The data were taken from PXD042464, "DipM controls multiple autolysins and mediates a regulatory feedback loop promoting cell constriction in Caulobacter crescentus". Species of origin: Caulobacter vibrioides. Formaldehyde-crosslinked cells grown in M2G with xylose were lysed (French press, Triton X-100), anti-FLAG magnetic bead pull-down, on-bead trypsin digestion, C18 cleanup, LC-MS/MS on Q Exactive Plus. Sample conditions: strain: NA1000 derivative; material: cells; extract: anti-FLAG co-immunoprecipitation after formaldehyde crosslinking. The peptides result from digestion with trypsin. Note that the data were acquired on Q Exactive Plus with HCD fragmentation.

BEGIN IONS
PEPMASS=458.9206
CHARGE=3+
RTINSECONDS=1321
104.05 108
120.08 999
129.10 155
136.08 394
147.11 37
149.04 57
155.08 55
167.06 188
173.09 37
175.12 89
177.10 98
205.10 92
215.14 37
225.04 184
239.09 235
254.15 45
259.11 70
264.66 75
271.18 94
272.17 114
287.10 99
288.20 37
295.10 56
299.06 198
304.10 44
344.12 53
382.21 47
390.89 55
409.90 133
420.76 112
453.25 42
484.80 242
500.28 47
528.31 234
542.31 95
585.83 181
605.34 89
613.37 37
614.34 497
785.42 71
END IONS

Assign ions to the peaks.
120.08 [immonium F] | 175.12 [y1] | 177.10 [a2] | 205.10 [b2] | 271.18 [y4^2+] | 272.17 [y2] | 390.89 [y10^3+] | 409.90 [y11^3+] | 420.76 [y7^2+] | 453.25 [precursor-NH3^3+] | 484.80 [y8^2+] | 542.31 [y9^2+] | 585.83 [y10^2+] | 605.34 [y11-H2O^2+] | 614.34 [y11^2+]

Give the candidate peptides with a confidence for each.
FGSDKIADRLPR (0.99)